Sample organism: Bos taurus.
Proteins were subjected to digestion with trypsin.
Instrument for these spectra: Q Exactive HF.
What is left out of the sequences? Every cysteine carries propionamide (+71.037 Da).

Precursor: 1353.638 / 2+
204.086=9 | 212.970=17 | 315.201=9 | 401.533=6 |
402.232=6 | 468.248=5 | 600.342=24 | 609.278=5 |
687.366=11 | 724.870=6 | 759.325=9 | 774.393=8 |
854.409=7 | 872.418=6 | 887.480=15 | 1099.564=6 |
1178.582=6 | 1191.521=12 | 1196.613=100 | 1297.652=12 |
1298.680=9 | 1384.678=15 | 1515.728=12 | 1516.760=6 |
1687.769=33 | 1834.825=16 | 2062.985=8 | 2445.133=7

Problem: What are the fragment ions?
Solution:
m/z 315.201: y3 +PAK
m/z 402.232: y4 +S
m/z 600.342: y6 +PT
m/z 687.366: y7 +S
m/z 774.393: y8 +S
m/z 887.480: y9 +L
m/z 1099.564: y11 +PD
m/z 1196.613: y12 +P
m/z 1297.652: y13 +T
m/z 1384.678: y14 +S
m/z 1515.728: y15 +M
m/z 1687.769: y17 +GD
m/z 1834.825: y18 +F
m/z 2062.985: y20 +DL
m/z 759.325: b7
m/z 872.418: b8 +L
m/z 1191.521: b11 +FGD
m/z 1178.582: y12-H2O
m/z 854.409: b8-H2O

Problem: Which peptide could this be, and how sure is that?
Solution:
1. LGVDQMDLFGDMSTPPDLSSPTSPAK, probability 99%

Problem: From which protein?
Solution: DAB adaptor protein 2 (DAB2, A0A3Q1LKF9), residues 206 to 231.

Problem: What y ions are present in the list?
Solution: y3, y4, y6, y7, y8, y9, y11, y12, y13, y14, y15, y17, y18 and y20.

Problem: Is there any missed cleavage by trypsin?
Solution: No.